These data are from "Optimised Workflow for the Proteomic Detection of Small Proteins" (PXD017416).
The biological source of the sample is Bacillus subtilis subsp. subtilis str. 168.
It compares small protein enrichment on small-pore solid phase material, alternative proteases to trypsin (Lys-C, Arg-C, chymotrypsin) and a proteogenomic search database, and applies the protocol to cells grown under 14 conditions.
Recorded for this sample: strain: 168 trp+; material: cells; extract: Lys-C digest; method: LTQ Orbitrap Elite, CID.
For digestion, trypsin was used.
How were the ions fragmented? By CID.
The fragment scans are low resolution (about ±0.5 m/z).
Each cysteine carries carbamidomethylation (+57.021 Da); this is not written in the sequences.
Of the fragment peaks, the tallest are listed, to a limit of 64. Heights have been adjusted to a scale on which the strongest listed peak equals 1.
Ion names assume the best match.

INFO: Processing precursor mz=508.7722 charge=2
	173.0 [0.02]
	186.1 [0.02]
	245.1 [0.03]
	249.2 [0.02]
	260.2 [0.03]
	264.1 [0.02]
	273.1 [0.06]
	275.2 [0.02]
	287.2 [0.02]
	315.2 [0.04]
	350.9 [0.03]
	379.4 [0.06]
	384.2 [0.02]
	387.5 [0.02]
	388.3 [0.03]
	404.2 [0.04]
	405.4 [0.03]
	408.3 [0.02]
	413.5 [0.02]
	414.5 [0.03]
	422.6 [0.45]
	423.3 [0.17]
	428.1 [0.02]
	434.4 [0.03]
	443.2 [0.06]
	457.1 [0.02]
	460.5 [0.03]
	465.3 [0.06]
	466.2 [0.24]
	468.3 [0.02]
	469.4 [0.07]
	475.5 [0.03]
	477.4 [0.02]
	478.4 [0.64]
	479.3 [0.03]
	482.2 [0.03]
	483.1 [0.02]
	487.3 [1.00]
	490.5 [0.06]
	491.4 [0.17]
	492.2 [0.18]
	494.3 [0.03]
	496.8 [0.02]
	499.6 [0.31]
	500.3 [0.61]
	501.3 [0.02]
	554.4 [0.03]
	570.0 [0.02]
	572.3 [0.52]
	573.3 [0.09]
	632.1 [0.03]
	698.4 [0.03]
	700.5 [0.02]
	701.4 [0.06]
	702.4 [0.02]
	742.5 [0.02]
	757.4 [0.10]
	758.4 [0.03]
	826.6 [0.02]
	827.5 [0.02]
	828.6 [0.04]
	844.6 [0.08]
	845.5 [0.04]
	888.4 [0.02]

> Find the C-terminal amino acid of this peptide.
K (lysine).

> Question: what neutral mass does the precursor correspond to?
1015.530 Da, i.e. (m/z − 1.00728) × 2.

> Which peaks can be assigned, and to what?
ion	m/z
y3	275.2
y4	388.3
y6	572.3
y7	700.5
y8	757.4
y9	844.6
y9^2	422.6
b1	173.0
b2	260.2
y6-18	554.4
y9-17	827.5
p-18^2	499.6
y6 iso1	573.3
y8 iso1	758.4
y9 iso1	845.5

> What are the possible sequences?
* [Carbamyl]-ESGKPSLGAK: 0.85

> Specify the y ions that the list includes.
y3, y4, y6, y7, y8 and y9.

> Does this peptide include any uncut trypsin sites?
No site was missed.